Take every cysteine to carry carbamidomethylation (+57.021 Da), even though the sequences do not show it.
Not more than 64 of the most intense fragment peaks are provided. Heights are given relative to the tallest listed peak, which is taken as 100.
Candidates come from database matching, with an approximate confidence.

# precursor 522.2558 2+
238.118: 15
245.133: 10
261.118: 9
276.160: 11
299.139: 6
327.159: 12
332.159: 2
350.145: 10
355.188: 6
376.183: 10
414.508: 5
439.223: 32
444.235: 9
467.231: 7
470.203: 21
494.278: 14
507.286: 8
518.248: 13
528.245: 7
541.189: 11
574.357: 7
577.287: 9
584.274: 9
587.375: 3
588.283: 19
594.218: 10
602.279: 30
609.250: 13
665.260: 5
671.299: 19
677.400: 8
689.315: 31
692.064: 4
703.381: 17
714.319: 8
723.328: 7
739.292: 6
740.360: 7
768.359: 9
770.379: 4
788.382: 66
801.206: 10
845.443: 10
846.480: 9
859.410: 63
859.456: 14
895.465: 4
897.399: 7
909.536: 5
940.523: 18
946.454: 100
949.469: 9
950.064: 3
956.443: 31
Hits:
1. PSAVSYYEK - 99%
PTMs: none
Theoretical neutral mass: 1042.4971 Da
Bond coverage: 8 of 8
Source protein: DUF4292 domain-containing protein (SAMN05444388_101880, A0A1M5HJ96)
Taxon: Flavobacterium johnsoniae
Termini: one end was not made by the enzyme
Order taken from the database: none
Fragment matches:
- 238.12: b3-H2O
- 276.16: y2
- 439.22: y3
- 584.27: y4-H2O
- 602.28: y4
- 671.30: y5-H2O
- 689.32: y5
- 740.36: a7
- 768.36: b7
- 770.38: y6-H2O
- 788.38: y6
- 859.41: y7
- 897.40: b8
- 946.45: y8

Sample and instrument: Derived from Flavobacterium johnsoniae. Conditions of this sample: medium: CYE medium. Enzyme: trypsin. Measured on timsTOF Pro.